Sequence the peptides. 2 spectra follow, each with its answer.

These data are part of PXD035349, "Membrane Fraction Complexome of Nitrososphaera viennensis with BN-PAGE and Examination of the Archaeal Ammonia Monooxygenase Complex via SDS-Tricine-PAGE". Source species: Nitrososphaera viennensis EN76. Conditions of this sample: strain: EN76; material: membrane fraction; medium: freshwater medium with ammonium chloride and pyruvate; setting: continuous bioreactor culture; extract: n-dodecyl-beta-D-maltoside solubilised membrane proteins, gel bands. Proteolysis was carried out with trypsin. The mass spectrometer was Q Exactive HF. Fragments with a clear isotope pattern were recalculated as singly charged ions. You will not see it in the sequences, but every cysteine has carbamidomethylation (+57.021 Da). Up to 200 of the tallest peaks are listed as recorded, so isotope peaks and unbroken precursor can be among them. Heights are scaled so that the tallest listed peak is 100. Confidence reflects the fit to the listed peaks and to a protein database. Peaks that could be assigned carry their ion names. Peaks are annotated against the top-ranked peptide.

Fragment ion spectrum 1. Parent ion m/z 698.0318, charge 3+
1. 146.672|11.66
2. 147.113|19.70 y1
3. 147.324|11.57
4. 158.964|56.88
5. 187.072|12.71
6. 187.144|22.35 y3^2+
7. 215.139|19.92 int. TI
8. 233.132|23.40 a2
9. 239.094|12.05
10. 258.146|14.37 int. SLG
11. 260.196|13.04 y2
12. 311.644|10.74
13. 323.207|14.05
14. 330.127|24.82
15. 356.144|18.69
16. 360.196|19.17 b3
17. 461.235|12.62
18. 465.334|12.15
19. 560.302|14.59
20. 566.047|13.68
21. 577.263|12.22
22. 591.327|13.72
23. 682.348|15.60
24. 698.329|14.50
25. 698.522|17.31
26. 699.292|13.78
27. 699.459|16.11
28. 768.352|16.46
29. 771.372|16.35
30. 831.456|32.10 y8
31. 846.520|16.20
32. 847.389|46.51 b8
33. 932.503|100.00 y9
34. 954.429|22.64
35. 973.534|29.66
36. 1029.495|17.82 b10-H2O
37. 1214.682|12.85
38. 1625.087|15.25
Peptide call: M[+15.9949]LVDSLGDVTITNDGATILK
Confidence: 0.90
Measured neutral mass: 2091.074 Da

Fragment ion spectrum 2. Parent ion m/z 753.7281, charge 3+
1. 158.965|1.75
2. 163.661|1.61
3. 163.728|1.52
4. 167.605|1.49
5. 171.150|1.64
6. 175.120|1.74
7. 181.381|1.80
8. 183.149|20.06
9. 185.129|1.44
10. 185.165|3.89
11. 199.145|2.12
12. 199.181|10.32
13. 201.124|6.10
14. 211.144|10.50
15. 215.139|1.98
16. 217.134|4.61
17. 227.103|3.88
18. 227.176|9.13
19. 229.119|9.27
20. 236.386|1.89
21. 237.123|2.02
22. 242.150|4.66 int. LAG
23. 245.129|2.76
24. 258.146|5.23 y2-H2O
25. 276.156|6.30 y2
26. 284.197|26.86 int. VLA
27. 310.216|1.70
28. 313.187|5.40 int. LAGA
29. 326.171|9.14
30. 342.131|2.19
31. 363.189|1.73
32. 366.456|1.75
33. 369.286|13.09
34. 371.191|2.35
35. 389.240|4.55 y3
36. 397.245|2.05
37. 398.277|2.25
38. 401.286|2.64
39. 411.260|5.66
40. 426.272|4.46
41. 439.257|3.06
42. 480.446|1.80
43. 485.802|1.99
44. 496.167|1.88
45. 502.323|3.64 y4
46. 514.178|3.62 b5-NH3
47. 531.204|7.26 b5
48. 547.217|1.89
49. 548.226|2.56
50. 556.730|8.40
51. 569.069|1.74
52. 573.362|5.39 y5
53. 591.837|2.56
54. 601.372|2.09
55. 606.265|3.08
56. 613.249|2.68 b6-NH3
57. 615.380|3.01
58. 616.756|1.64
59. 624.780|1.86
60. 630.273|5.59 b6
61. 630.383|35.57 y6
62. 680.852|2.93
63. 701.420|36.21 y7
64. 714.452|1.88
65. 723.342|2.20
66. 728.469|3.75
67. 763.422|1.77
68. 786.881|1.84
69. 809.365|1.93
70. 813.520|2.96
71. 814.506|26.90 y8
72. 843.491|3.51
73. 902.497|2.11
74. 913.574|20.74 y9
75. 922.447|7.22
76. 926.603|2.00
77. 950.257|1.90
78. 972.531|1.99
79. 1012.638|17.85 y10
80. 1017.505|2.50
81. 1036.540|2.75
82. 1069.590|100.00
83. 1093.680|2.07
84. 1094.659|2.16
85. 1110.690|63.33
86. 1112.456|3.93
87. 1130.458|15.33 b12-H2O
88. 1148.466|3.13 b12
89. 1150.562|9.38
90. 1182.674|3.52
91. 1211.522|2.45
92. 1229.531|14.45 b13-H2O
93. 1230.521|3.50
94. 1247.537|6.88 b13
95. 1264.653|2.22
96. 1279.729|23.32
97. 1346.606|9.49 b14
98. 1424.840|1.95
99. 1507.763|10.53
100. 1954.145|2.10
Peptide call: ATDNEVGDGTTSVVVLAGALIEK
Confidence: 0.99
Measured neutral mass: 2258.162 Da